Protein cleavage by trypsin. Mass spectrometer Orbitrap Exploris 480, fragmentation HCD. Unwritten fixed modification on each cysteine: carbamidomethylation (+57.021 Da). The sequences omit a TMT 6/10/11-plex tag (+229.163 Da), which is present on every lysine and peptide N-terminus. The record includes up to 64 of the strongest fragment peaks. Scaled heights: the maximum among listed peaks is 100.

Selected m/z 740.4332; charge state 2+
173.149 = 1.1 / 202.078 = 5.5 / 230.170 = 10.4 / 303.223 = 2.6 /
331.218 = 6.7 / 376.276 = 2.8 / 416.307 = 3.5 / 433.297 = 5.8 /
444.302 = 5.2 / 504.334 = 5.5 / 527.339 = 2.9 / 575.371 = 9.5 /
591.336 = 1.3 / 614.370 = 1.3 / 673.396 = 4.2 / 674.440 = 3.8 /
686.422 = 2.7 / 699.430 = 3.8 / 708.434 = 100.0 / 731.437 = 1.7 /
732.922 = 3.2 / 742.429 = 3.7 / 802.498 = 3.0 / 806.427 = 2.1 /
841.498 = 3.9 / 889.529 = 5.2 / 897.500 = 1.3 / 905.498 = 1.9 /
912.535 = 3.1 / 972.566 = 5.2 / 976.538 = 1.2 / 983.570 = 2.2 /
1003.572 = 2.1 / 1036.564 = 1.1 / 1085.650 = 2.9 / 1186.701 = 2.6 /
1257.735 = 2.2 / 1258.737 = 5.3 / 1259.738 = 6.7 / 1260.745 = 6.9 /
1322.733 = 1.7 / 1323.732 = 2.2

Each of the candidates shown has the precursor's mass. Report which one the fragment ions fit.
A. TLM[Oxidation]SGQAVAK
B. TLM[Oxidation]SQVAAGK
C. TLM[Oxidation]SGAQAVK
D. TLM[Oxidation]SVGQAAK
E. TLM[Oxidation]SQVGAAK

B, peptide TLM[Oxidation]SQVAAGK. Looking at matched b and y ions, we get 7 for A, 14 for B, 9 for C, 7 for D and 11 for E.

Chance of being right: 99%
Peak identities: 230.170: cleaved tag | 303.223: a1 | 331.218: b1 | 376.276: y1 | 416.307: a2 | 433.297: y2 | 444.302: b2 | 504.334: y3 | 527.339: b3-CH4SO | 575.371: y4 | 591.336: b3 | 614.370: b4-CH4SO | 674.440: y5 | 708.434: prec-CH4SO^2 | 742.429: b5-CH4SO | 802.498: y6 | 806.427: b5 | 841.498: b6-CH4SO | 889.529: y7 | 905.498: b6 | 912.535: b7-CH4SO | 972.566: y8-CH4SO | 976.538: b7 | 983.570: b8-CH4SO | 1036.564: y8 | 1085.650: y9-CH4SO